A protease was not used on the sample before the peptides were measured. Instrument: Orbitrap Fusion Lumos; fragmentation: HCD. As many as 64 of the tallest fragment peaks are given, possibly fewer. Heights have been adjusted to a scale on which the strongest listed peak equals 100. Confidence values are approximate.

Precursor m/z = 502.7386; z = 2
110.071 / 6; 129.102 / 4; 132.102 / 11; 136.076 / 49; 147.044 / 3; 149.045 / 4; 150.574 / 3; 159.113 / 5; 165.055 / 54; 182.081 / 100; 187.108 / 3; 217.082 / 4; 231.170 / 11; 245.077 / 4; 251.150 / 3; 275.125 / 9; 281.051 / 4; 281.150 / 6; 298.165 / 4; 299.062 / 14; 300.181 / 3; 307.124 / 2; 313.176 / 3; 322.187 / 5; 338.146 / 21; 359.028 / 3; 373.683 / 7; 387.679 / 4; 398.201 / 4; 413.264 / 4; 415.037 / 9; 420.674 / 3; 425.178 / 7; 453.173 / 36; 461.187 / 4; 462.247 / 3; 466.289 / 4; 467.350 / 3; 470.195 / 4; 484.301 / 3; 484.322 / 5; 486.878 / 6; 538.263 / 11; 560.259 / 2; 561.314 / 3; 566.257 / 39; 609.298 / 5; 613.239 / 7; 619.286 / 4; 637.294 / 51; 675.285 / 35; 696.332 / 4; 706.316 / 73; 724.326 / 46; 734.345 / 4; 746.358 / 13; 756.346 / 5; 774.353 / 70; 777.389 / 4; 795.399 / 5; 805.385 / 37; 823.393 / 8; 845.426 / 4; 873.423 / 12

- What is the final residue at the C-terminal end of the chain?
  Y, tyrosine.

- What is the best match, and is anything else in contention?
  DEAHLASVY (secure)

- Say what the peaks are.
  182.081	y1
281.150	y2
245.077	b2
453.173	b4
566.257	b5
637.294	b6
724.326	b7
823.393	b8
619.286	b6-H2O
706.316	b7-H2O
805.385	b8-H2O
217.082	a2
425.178	a4
538.263	a5
609.298	a6
696.332	a7
795.399	a8
159.113	internal SV-CO
187.108	internal SV
251.150	internal HL
322.187	internal AHL
338.146	internal EAH
110.071	immonium H
136.076	immonium Y